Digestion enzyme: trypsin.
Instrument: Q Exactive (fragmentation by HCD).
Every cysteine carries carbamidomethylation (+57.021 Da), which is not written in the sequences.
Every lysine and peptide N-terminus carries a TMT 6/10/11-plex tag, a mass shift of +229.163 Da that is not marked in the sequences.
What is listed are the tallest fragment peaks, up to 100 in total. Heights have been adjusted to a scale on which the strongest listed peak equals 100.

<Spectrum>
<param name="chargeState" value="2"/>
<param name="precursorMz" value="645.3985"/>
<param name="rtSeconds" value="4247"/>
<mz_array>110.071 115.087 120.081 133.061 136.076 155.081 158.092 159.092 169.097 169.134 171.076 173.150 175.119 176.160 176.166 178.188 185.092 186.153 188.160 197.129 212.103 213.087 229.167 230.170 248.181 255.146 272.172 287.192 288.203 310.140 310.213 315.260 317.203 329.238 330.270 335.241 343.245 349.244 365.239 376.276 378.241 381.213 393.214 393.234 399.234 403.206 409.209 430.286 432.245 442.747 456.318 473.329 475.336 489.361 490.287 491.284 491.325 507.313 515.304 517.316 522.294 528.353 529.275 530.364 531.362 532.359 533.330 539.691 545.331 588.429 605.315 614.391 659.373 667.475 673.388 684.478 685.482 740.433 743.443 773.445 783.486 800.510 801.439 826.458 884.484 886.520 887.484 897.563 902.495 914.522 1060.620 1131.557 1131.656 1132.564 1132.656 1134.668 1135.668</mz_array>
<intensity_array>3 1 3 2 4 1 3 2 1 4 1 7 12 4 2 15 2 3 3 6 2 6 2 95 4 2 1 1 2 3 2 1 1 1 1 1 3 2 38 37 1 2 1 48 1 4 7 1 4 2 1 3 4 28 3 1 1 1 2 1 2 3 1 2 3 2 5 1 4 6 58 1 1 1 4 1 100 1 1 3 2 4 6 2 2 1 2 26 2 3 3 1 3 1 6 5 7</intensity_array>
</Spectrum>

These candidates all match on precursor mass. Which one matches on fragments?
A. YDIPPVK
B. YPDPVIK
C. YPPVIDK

Candidate B, YPDPVIK. The b and y ions that match come to 5 for A, 12 for B and 6 for C.

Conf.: 99%
Explained peaks: 136.076 is Imm-Y; 169.134 is internal PV-CO; 185.092 is internal PD-CO; 197.129 is internal PV; 213.087 is internal PD; 230.170 is tag ion; 310.140 is internal PDP; 310.213 is internal PVI; 343.245 is y4²⁺; 365.239 is a1; 376.276 is y1; 393.234 is b1; 409.209 is internal PDPV; 489.361 is y2; 490.287 is b2; 522.294 is internal PDPVI; 588.429 is y3; 605.315 is b3; 667.475 is y4-H2O; 685.482 is y4; 773.445 is a5; 783.486 is y5-NH3; 800.510 is y5; 801.439 is b5; 886.520 is a6; 897.563 is y6; 914.522 is b6